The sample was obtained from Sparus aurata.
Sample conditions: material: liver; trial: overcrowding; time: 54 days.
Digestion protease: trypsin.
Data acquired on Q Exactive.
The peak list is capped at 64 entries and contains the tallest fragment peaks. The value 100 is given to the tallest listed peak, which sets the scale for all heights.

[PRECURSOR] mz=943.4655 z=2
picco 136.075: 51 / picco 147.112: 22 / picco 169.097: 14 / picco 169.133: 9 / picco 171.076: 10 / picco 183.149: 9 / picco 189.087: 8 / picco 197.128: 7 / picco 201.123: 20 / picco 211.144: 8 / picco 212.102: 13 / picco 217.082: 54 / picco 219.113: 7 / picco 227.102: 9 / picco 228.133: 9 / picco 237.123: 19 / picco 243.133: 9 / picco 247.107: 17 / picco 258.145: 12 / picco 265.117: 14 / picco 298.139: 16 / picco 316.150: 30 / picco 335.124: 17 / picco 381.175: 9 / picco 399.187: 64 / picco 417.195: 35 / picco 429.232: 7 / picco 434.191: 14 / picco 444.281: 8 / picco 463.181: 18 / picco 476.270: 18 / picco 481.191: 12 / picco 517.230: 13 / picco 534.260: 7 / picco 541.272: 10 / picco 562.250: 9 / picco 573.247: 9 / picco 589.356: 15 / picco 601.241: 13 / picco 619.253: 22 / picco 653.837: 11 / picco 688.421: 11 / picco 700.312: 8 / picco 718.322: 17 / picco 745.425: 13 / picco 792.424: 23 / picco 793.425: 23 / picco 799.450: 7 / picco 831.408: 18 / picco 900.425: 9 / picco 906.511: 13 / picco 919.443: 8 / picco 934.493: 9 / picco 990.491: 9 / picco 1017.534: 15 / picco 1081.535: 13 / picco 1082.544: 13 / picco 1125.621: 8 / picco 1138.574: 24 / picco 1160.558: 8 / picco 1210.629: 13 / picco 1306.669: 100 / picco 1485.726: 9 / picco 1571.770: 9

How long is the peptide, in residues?
It contains 17 residues.

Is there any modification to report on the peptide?
No reportable modification.

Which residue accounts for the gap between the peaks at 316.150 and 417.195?
The match is threonine (T): gap 101.045, residue mass 101.048.

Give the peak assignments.
147.112 y(1) +K
476.270 y(4) +SIE
589.356 y(5) +I
688.421 y(6) +V
934.493 y(8) +MD
1138.574 y(10) +GF
1306.669 y(12) +PA
653.837 y(12)^2
217.082 b(2) +TD
316.150 b(3) +V
417.195 b(4) +T
258.145 y(2)-H2O
298.139 b(3)-H2O
399.187 b(4)-H2O
562.250 b(5)-H2O
189.087 a(2)
169.097 internal PA
201.123 internal VT
237.123 internal TY-CO
243.133 internal IE
247.107 internal TY-H2O
265.117 internal TY
619.253 internal PAGFMD
136.075 Y immonium

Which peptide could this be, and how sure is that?
TDVTYPAGFMDVISIEK, 0.99

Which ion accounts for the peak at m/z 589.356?
The peak at m/z 589.356 is assigned to y(5), which represents the last 5 residues (ISIEK), charge 1+.

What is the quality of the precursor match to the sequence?
Error -0.8 ppm vs. calculated m/z 943.4662.

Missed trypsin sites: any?
Count: 0.

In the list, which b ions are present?
b2, b3 and b4.